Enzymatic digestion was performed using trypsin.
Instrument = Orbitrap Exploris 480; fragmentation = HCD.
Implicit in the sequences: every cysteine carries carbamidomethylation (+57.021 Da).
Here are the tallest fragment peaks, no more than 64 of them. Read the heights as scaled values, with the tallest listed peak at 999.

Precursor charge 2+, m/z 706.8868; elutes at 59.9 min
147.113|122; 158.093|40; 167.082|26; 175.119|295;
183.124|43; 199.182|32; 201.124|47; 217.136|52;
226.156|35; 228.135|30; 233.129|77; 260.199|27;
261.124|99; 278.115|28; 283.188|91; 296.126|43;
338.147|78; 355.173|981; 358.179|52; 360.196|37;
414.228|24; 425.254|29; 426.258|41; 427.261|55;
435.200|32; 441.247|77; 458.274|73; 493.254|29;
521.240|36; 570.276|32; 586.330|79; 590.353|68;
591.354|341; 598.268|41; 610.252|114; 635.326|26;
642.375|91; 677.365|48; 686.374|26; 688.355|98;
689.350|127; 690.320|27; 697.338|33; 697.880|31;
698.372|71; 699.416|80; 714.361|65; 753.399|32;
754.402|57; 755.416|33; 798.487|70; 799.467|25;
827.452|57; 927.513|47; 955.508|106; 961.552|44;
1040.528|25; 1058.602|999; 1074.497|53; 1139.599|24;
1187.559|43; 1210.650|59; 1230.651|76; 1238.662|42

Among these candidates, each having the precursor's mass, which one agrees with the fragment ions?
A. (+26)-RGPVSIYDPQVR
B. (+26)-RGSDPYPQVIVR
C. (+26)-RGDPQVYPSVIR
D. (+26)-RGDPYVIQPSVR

Answer: D
Matched b and y ions stand at 5 for A, 5 for B, 7 for C and 16 for D.

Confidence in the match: 0.90
Annotated peaks:
y1 175.119
y4 458.274
y5 586.330
y6 699.416
y7 798.487
y8 961.552
y9 1058.602
y11 1230.651
b1 183.124
b3 355.173
b6 714.361
b7 827.452
b7 2+ 414.228
b8 955.508
b10 1139.599
b11 1238.662
y1-NH3 158.093
y4-NH3 441.247
b3-NH3 338.147
b4-NH3 435.200
b5-NH3 598.268
b6-NH3 697.338
a8 927.513
precursor-H2O 2+ 697.880
precursor-NH3 2+ 698.372
int. PY-CO 233.129
int. PY 261.124